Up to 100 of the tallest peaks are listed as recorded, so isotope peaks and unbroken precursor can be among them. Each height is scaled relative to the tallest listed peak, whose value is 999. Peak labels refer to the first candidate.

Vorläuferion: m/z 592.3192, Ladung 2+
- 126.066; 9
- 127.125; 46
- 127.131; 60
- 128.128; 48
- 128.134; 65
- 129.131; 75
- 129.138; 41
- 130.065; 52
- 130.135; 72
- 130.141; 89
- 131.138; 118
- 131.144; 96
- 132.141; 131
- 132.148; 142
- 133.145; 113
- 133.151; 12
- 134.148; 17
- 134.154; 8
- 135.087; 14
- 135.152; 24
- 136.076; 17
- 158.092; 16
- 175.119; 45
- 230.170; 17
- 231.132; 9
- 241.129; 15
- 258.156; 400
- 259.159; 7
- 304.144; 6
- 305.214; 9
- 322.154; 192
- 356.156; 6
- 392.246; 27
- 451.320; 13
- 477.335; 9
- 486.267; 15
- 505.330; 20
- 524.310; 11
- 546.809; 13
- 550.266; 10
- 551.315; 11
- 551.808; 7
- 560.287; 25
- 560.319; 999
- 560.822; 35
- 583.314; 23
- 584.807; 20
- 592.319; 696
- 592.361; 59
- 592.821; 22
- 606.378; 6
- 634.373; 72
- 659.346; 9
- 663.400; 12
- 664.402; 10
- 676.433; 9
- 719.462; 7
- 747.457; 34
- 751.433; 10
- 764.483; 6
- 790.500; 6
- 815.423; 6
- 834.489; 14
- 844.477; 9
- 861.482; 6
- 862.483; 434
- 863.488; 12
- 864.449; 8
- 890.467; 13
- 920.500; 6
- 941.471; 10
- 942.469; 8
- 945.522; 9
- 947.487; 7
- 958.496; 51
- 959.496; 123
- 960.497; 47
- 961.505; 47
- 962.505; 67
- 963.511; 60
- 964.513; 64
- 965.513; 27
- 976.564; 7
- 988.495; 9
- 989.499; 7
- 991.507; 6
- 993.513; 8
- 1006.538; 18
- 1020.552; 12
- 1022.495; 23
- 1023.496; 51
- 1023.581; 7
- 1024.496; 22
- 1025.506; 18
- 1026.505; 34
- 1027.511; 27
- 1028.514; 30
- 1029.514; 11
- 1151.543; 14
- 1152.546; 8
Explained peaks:
y1 175.119
y2 322.154
y4 550.266
b1 392.246
b2 505.330
b3 634.373
b4 747.457
b5 862.483
y1-NH3 158.092
y2-CH4SO 258.156
y2-H2O 304.144
y4-CH4SO 486.267
b5-H2O 844.477
b6-CH4SO 945.522
b6-H2O 991.507
a2 477.335
a3 606.378
a4 719.462
a5 834.489
p-CH4SO^2+ 560.319
p-H2O^2+ 583.314
p^2+ 592.319
whole tag 305.214
reporter ion 127.125
reporter ion 127.131
reporter ion 128.128
reporter ion 128.134
reporter ion 129.131
reporter ion 129.138
reporter ion 130.135
reporter ion 130.141
reporter ion 131.138
reporter ion 131.144
reporter ion 132.141
reporter ion 132.148
reporter ion 133.145
reporter ion 133.151
reporter ion 134.148
reporter ion 134.154
reporter ion 135.152
y2-CH4SO isotope 259.159
p-CH4SO^2+ isotope 560.822
p^2+ isotope 592.821
b5 isotope 863.488
Candidates, best first:
1) (+304.21)-SIELDM(+15.99)R - confident, 99%
Intensity explained: 78% | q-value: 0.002 | From protein: Biogenesis of lysosome-related organelles complex 1 subunit 1 (Bloc1s1, O55102) | Position in protein: 100-106 | Protein's organism: Mus musculus | Residues the ladder does not order: none

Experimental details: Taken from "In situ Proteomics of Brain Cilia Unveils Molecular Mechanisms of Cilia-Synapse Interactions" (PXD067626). Sample species: Mus musculus. The sample: extract: streptavidin-enriched biotinylated proteins; fraction: fraction 3. Digested with trypsin. Which fragmentation method? HCD.